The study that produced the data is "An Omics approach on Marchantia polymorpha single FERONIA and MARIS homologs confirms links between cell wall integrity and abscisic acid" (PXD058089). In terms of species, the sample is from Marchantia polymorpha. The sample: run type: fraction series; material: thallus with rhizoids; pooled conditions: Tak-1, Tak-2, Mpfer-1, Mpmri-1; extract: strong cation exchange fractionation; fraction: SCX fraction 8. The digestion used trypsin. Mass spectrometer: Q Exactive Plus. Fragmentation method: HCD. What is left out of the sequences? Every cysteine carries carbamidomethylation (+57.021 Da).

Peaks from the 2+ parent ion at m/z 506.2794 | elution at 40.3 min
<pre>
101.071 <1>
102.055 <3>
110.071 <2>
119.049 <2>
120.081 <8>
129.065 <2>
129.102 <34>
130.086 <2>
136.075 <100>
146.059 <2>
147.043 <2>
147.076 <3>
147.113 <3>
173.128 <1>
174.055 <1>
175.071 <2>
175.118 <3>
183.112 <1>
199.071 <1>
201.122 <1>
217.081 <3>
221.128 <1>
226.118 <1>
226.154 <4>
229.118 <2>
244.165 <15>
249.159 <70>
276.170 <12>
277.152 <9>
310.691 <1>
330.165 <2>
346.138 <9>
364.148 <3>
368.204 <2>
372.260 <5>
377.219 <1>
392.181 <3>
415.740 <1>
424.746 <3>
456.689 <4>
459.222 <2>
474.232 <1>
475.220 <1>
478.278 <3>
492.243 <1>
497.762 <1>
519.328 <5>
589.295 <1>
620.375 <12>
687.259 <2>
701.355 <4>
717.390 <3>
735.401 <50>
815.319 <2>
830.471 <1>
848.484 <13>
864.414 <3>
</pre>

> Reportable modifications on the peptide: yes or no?
No modifications to list.

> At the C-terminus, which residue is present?
Lysine, symbol K.

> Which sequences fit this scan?
YLDTFKPK (0.99)

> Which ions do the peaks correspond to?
{"120.081": "imm F", "129.102": "y1-H2O", "130.086": "y1-NH3", "136.075": "imm Y", "147.113": "y1", "199.071": "DT-H2O internal", "201.122": "LD-CO internal", "217.081": "DT internal", "226.154": "y2-H2O", "229.118": "LD internal", "244.165": "y2", "249.159": "a2", "276.170": "FK internal", "277.152": "b2", "310.691": "y5++", "330.165": "LDT internal", "346.138": "DTF-H2O internal", "364.148": "DTF internal", "368.204": "y6++", "372.260": "y3", "377.219": "TFK internal", "392.181": "b3", "415.740": "y7-H2O++", "424.746": "y7++", "475.220": "b4-H2O", "492.243": "DTFK internal", "497.762": "precursor-NH3++", "519.328": "y4", "620.375": "y5", "717.390": "y6-H2O", "735.401": "y6", "830.471": "y7-H2O", "848.484": "y7"}

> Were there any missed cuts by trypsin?
None.

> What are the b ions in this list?
b2 and b3.

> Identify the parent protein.
Carbamoyl phosphate synthase arginine-specific large chain, chloroplastic (AXG93_1587s1090, A0A176WNZ6), residues 771 to 778 (shared; other genes: 1).

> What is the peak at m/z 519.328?
Peak m/z 519.328 -> y4: the last 4 residues (FKPK), charge 1+.